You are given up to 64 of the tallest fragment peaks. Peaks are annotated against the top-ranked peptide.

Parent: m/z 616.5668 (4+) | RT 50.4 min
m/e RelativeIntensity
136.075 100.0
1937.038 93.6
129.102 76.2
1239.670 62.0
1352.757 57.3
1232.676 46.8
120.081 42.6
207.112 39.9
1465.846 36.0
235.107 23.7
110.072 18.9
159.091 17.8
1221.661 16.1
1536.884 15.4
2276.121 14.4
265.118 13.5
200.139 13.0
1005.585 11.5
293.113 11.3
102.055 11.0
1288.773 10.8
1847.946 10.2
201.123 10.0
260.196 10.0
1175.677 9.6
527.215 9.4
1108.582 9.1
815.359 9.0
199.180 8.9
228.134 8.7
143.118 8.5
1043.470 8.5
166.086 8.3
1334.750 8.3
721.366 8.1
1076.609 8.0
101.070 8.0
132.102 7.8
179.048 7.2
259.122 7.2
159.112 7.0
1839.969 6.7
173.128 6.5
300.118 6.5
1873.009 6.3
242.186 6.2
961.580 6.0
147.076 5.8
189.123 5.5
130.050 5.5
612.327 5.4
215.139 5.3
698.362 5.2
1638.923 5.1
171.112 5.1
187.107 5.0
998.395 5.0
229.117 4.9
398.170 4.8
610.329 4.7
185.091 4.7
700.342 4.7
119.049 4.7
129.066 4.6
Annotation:
immonium Y	136.075
y17	1937.038
y10	1239.670
y11	1352.757
a2	207.112
y12	1465.846
b2	235.107
y10-H2O	1221.661
y13	1536.884
internal-YE-CO	265.118
internal-KA	200.139
internal-YE	293.113
immonium E	102.055
y2	260.196
y10-CH4SO	1175.677
b4	527.215
y11-H2O	1334.750
y9	1076.609
y1	132.102
y16	1839.969
internal-PSD	300.118
y2-H2O	242.186
y8	961.580
b9	998.395
b3	398.170
internal-PS	185.091
Peptide call: YAYEPSDTALLYDNM[Oxidation]KKALKL (99%)
Chemical formula: C112H175N25O35S; Intensity explained: 57%; Bonds covered: 12 of 20; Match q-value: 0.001; Protein: Anterior gradient protein 2 homolog (Agr2, O88312); Position in protein: 150-170; Organism: Mus musculus; Measured neutral mass: 2462.238 Da; Residues whose order the peaks leave open: Y1-A2, S6-T8, N14-L19

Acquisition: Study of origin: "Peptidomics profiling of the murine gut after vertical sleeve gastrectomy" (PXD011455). The material is from Mus musculus. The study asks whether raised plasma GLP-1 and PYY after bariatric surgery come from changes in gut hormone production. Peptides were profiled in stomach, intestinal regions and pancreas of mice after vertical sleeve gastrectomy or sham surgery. The sample: extract: 80% acetonitrile supernatant, HLB solid phase extraction, reduced and alkylated peptides. Protease digestion: not performed. Instrument of acquisition: Q Exactive.